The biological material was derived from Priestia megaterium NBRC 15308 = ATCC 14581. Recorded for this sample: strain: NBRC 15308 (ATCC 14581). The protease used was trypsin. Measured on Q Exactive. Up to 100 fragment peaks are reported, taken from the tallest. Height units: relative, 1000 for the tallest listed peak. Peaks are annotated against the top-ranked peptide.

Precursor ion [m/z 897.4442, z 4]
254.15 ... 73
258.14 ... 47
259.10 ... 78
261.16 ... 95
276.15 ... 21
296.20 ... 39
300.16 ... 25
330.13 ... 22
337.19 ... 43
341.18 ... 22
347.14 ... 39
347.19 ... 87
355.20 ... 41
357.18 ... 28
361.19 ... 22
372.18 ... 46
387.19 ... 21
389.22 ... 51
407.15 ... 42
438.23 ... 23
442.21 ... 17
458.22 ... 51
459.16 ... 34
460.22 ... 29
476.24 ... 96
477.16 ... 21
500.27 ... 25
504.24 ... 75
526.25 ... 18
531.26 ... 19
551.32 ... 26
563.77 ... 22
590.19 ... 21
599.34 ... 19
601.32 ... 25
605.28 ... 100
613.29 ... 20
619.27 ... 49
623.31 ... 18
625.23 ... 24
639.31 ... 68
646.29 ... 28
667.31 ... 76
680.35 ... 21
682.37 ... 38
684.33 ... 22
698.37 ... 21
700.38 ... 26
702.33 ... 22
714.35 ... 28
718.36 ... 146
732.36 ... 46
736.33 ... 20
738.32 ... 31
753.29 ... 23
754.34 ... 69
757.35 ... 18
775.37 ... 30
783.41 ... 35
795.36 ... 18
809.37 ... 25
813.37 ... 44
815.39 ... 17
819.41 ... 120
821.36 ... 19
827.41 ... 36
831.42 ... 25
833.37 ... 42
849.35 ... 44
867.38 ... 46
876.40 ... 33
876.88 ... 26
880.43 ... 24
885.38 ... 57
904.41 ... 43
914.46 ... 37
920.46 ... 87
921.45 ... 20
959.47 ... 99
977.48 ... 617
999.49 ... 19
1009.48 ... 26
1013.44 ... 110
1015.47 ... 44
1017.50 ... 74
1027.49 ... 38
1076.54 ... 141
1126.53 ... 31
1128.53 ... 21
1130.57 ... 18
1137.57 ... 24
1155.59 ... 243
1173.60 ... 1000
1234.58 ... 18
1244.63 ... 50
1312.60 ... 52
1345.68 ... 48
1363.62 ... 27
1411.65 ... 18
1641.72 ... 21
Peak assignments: [(276.15, "y2 +EK"), (347.19, "y3 +A"), (476.24, "y4 +E"), (605.28, "y5 +E"), (718.36, "y6 +L"), (819.41, "y7 +T"), (920.46, "y8 +T"), (977.48, "y9 +G"), (1076.54, "y10 +V"), (1173.60, "y11 +P"), (1244.63, "y12 +A"), (1345.68, "y13 +T"), (261.16, "b2 +FI"), (389.22, "b3 +Q"), (504.24, "b4 +D"), (667.31, "b5 +Y"), (754.34, "b6 +S"), (885.38, "b7 +M"), (1013.44, "b8 +Q"), (1126.53, "b9 +I"), (1312.60, "b11 +AD"), (1411.65, "b12 +V"), (1015.47, "b17²⁺"), (258.14, "y2-H2O"), (458.22, "y4-H2O"), (959.47, "y9-H2O"), (1155.59, "y11-H2O"), (736.33, "b6-H2O"), (867.38, "b7-H2O"), (639.31, "a5"), (254.15, "int(PVG)"), (300.16, "int(IAD)"), (330.13, "int(EEA)"), (347.14, "int(SMQ)"), (355.20, "int(PVGT)"), (357.18, "int(IQD)"), (361.19, "int(MTK)"), (387.19, "int(KEE)"), (407.15, "int(QDY)"), (460.22, "int(SMQI)"), (500.27, "int(KEEL)")]
Top hit: FIQDYSMQIADVMTKEELVTAPVGTTLEEAEK
How sure: 99%
Alternative assignments: none
PTMs: none; Calculated mass: 3585.7470 Da; Protein: Inosine-5'-monophosphate dehydrogenase (guaB, A0A0B6AHX8); Residues: 145-176; Organism: Priestia megaterium; Observed mass: 3585.748 Da; Order not shown by the fragments: F1-I2, A10-D11, M13-E17, L18-V19, E31-K32